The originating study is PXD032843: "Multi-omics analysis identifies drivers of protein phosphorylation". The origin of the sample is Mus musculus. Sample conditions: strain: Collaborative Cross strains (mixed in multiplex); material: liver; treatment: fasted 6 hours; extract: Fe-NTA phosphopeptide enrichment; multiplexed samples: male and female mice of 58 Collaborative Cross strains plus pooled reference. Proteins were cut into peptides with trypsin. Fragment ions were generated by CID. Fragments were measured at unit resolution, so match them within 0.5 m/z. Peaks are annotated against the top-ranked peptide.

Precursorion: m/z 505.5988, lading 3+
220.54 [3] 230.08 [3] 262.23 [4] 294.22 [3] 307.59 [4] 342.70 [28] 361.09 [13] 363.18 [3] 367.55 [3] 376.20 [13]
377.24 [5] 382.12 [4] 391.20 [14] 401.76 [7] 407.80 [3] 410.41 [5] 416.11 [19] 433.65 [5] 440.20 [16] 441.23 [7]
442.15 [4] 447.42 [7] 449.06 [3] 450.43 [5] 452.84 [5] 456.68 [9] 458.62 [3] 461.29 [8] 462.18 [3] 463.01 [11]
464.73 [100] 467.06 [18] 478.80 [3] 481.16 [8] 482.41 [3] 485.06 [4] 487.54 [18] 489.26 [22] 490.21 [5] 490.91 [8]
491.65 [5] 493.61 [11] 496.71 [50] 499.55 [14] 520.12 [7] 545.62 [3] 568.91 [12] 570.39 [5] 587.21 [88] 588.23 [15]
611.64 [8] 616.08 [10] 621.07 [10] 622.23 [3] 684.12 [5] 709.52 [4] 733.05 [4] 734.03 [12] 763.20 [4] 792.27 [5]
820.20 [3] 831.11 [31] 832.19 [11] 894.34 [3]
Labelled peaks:
- y(4), 440.20
- y(5), 621.07
- y(6), 734.03
- y(7), 831.11
- y(7)++, 416.11
- y(8)++, 464.73
- b(3), 587.21
- b(4), 684.12
- b(5)++, 391.20
- b(6), 894.34
- b(7)-H3PO4++, 489.26
- precursor-H2O+++, 499.55
- b(3) 13C, 588.23
- y(5) 13C, 622.23
- y(7) 13C, 832.19
Best hit: (+229.16)-EDLPPLT(+79.97)PPAR
Match confidence: very strong, 98%
Modifications: a TMT 6/10/11-plex tag on the N-terminus and phosphorylation on T7
Elemental formula: C62[13C]4H109N15[15N]O22P
Mass error: +0.1 ppm
Explained intensity: 50%
Bond coverage: 5 of 10
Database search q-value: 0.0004
From protein: 182 kDa tankyrase-1-binding protein (Tnks1bp1, P58871)
Location: 125-135
Protein's organism: Mus musculus